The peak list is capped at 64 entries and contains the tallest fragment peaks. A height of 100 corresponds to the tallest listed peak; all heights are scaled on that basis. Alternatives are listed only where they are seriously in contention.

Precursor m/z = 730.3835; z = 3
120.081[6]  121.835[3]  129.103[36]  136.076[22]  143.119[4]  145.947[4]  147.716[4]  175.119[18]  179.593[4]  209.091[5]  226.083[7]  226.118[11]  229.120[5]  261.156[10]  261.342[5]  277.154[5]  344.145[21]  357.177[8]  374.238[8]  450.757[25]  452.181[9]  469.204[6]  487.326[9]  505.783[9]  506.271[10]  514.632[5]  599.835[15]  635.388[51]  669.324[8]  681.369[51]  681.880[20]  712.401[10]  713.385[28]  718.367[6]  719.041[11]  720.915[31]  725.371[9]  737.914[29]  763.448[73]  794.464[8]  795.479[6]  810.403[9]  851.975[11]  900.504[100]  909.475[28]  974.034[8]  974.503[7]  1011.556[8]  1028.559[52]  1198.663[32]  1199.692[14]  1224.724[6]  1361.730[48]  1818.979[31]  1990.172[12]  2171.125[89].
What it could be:
1) ENKDDLLYGIQHQSLFLR - 99%
Monoisotopic mass: 2188.1277 Da
Error: +0.5 ppm
Intensity explained: 61%
Cleavages seen: 11 of 17
Protein: RNA (guanine-9-)-methyltransferase domain-containing protein 1 (LOC113501930, A0A7E5WF67)
Order not shown by the fragments: E1-K3, G9-I10, S14-L17
Fragment annotation:
175.12,y1 +R
635.39,y5
763.45,y6 +Q
900.50,y7 +H
450.76,y7++
1028.56,y8 +Q
1198.66,y10 +GI
599.84,y10++
1361.73,y11 +Y
681.37,y11++
737.91,y12++ +L
794.46,y13++ +L
851.98,y14++ +D
909.48,y15++ +D
1011.56,y8-NH3
505.78,y8-H2O++
506.27,y8-NH3++
226.08,b2-H2O
469.20,b4-H2O
810.40,b7-H2O
229.12,internal DL
277.15,internal LY
344.15,internal DDL
120.08,imm F
136.08,imm Y

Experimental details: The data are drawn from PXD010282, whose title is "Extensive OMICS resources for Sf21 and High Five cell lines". Species listed for the study: Spodoptera frugiperda and Trichoplusia ni. Sample conditions: strain: High Five; material: cells; extract: tryptic peptides, high pH reversed-phase prefractionated; method: MaxQuant Andromeda peak list, HCD FTMS. Peptides were generated by digestion with trypsin. Where isotope peaks gave a fragment's charge, it was converted to its singly charged m/z.